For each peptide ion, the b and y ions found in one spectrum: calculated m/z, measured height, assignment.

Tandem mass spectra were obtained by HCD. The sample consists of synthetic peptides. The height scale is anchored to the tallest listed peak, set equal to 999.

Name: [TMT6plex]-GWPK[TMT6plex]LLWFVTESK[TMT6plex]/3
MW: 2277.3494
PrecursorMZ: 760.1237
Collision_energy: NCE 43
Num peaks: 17
287.192 490 b1
376.276 799 y1
463.308 639 y2
464.294 669 b4++
473.271 519 b2
520.836 869 b5++
577.379 999 b6++
592.350 390 y3
670.418 440 b7++
693.398 659 y4
743.952 310 b8++
792.466 420 y5
793.487 240 b9++
903.550 140 y11++
939.535 390 y6
1125.614 120 y7
1153.750 110 b6

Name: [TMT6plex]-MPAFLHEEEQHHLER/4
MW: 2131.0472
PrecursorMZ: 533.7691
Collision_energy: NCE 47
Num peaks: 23
175.119 549 y1
277.656 200 y4++
304.162 210 y2
346.185 60 y5++
361.211 999 b1
417.246 470 y3
448.541 20 y10+++
458.263 200 b2
463.760 90 b6++
528.281 100 b7++
529.301 769 b3
554.305 380 y4
592.802 50 b8++
657.323 40 b9++
672.308 20 y10++
676.369 490 b4
691.363 120 y5
789.453 220 b5
802.384 30 y12++
819.422 50 y6
948.465 40 y7
1077.507 40 y8
1206.550 30 y9

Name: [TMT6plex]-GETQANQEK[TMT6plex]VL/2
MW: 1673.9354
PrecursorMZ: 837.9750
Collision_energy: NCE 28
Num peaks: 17
287.192 40 b1
416.234 180 b2
517.282 70 b3
588.428 160 y3
645.341 100 b4
716.378 90 b5
717.471 60 y4
722.893 549 b9++
772.428 999 b10++
830.421 90 b6
845.529 60 y5
958.479 40 b7
959.572 60 y6
1030.609 70 y7
1087.522 90 b8
1259.716 70 y9
1388.758 10 y10

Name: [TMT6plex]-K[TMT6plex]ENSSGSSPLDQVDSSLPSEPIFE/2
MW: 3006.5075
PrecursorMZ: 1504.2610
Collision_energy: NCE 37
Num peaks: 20
295.129 902 y2
505.266 999 y4
587.428 301 b1
716.471 161 b2
818.393 355 y7
830.514 183 b3
844.946 612 b12++
894.481 290 b13++
917.546 118 b4
931.477 54 y8
951.994 537 b14++
995.510 172 b15++
1004.578 107 b5
1039.026 129 b16++
1061.599 129 b6
1095.568 64 b17++
1148.631 225 b7
1235.663 398 b8
1445.800 86 b10
1560.827 183 b11

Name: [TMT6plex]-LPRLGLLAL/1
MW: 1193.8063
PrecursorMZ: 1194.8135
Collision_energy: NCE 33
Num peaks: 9
343.254 999 b1
440.307 50 b2
596.408 490 b3
709.492 140 b4
766.514 80 b5
852.567 779 y8
879.598 150 b6
992.682 230 b7
1063.719 390 b8

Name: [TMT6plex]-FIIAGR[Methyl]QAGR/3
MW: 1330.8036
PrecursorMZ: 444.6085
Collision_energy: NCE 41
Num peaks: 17
175.119 350 y1
232.140 100 y2
301.180 20 y5++
303.178 230 y3
365.209 50 y7++
377.239 919 b1
421.751 80 y8++
431.236 270 y4
451.295 40 b6++
478.293 170 y9++
490.323 999 b2
550.843 20 b8++
603.407 270 b3
658.374 20 y6
729.411 30 y7
731.465 60 b5
842.495 20 y8

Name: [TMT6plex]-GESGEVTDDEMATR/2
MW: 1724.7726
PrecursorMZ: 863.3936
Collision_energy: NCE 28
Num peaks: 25
175.119 230 y1
276.167 40 y2
287.192 90 b1
347.204 60 y3
416.234 330 b2
478.244 360 y4
503.266 120 b3
560.288 70 b4
607.287 999 y5
689.330 300 b5
722.314 729 y6
788.399 210 b6
837.341 50 y7
889.446 90 b7
938.388 130 y8
1004.473 609 b8
1037.457 170 y9
1119.500 719 b9
1166.499 40 y10
1223.521 80 y11
1248.543 250 b10
1310.553 140 y12
1379.583 60 b11
1450.620 60 b12
1551.668 40 b13

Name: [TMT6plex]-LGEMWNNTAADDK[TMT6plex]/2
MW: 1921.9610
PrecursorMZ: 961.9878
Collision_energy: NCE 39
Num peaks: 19
343.254 370 b1
376.276 999 y1
400.276 330 b2
491.303 599 y2
529.318 639 b3
606.330 210 y3
660.359 490 b4
677.367 270 y4
748.404 220 y5
846.438 200 b5
849.452 160 y6
960.481 190 b6
963.494 130 y7
1074.524 100 b7
1077.537 110 y8
1175.572 80 b8
1246.609 160 b9
1432.673 70 b11
1547.700 70 b12

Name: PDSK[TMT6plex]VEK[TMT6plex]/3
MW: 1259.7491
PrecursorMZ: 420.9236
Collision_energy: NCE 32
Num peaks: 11
213.087 160 b2
300.119 60 b3
329.192 340 b4++
376.276 340 y1
378.726 50 b5++
443.248 40 b6++
481.326 90 y4++
505.318 460 y2
524.842 959 y5++
582.355 999 y6++
604.387 210 y3

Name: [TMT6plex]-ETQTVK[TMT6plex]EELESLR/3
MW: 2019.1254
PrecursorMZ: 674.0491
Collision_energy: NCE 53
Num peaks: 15
175.119 999 y1
288.203 120 y2
359.213 529 b1
375.235 360 y3
460.260 290 b2
504.278 70 y4
573.350 100 b6++
588.319 360 b3
617.362 170 y5
637.871 70 b7++
689.367 310 b4
702.393 60 b8++
746.404 90 y6
788.435 140 b5
875.447 40 y7

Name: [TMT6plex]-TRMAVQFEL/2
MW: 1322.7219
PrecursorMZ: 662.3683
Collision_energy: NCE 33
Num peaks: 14
132.102 40 y1
261.145 30 y2
345.202 40 b4++
394.736 70 b5++
408.213 30 y3
458.765 400 b6++
487.319 20 b2
532.300 300 b7++
596.821 999 b8++
689.397 30 b4
788.465 70 b5
916.524 150 b6
1063.592 60 b7
1192.635 30 b8

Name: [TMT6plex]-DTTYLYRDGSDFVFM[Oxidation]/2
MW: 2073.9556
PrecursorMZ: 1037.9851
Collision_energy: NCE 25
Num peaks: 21
166.053 80 y1
313.122 290 y2
345.197 210 b1
412.190 70 y3
446.245 70 b2
547.292 60 b3
559.258 60 y4
571.806 30 b7++
629.319 539 b8++
701.346 30 b10++
710.356 110 b4
758.859 999 b11++
823.440 100 b5
832.394 120 b12++
881.928 410 b13++
955.462 500 b14++
986.503 70 b6
1089.467 40 y9
1142.604 40 b7
1257.631 130 b8
1516.712 40 b11